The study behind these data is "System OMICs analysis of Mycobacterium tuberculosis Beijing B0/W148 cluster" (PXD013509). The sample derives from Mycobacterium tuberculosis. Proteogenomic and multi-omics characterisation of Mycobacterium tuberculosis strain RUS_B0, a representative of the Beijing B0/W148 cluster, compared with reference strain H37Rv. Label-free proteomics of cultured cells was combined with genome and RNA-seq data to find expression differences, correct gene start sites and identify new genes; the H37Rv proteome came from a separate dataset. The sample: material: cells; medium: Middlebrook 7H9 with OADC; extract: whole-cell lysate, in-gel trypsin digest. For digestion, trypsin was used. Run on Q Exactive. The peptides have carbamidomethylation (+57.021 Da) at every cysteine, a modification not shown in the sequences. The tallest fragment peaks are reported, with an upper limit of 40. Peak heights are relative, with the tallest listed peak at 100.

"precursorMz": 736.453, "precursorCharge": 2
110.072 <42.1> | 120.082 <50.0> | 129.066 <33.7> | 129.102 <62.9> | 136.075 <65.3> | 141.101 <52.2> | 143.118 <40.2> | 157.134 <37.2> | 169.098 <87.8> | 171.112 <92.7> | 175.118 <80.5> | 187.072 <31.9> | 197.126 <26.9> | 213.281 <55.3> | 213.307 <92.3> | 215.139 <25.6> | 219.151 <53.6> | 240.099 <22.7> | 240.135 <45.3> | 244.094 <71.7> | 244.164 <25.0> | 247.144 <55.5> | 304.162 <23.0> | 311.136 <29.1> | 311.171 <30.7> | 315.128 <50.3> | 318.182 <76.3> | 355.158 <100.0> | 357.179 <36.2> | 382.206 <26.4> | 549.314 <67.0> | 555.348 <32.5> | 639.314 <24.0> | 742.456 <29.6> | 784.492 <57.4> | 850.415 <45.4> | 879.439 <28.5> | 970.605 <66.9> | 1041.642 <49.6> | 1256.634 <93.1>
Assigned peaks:
ion	m/z
y1	175.118
y7	784.492
y9	970.605
y10	1041.642
b2	247.144
b3	318.182
b11-18^2+	555.348
a2	219.151
immonium F	120.082
Interpretation: VFALASVTKPLVAR (probable, 90%)
Chemical formula: C69H118N18O17
Theoretical neutral mass: 1470.8922 Da
Order not shown by the fragments: V1-F2, S6-V7, T8-A13